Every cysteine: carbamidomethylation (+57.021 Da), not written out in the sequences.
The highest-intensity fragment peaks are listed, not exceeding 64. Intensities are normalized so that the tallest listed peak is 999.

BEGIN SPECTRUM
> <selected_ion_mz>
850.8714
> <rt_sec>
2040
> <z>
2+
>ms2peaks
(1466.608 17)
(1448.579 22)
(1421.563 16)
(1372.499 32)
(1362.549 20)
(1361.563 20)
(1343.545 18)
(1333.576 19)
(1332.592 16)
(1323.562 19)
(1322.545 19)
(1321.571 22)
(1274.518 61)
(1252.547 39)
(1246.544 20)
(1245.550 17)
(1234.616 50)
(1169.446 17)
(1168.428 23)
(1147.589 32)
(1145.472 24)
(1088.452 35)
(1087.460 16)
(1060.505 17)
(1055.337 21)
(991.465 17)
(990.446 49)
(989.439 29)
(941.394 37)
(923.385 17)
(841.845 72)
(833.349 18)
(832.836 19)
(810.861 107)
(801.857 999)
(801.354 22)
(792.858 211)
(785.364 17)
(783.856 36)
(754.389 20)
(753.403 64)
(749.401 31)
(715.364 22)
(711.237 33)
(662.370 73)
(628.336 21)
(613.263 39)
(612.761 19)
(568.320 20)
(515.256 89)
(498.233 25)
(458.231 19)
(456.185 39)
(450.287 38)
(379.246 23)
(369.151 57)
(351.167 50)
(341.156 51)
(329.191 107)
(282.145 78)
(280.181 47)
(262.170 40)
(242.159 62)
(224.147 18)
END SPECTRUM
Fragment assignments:
* 280.18 = y2 +EK(+4.03)
* 379.25 = y3 +V
* 450.29 = y4 +A
* 662.37 = y6 +PD
* 749.40 = y7 +S
* 1245.55 = y11
* 1332.59 = y12 +S
* 369.15 = b4
* 456.19 = b5 +S
* 1421.56 = b14
* 262.17 = y2-H2O
* 1147.59 = y11-H3PO4
* 1234.62 = y12-H3PO4
* 941.39 = b10-H3PO4
* 612.76 = b13-H3PO4^2
* 341.16 = a4
* 1246.54 = y11 M+1
Best match: SSGHSSS(+79.97)ELSPDAVEK(+4.03)
How sure: 0.40
Competing matches: SSGHSS(+79.97)SELSPDAVEK(+4.03) [0.30]; SSGHSSSELS(+79.97)PDAVEK(+4.03) [0.20]
The site of the modification is ambiguous.
Protein: Serine/arginine repetitive matrix protein 2 (SRRM2, Q9UQ35) | Residues: 1378-1393 | Organism: Homo sapiens

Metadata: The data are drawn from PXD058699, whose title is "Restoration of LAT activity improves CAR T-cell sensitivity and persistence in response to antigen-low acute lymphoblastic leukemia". Organism: Homo sapiens. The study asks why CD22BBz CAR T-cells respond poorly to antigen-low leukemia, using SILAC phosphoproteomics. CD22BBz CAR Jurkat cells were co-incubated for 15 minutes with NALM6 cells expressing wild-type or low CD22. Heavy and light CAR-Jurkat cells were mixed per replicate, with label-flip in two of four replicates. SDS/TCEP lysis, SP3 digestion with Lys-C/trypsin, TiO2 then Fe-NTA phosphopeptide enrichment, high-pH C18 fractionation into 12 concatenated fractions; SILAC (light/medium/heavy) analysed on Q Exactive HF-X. Recorded for this sample: strain: Jurkat (CD22BBz CAR clone) co-incubated with NALM6; material: cells; time: 15 min co-incubation; extract: phosphopeptides (TiO2 and Fe-NTA enrichment); fraction: high pH fraction 6. The peptides come from proteins digested with trypsin. Fragmentation by HCD; spectra measured on Q Exactive HF-X.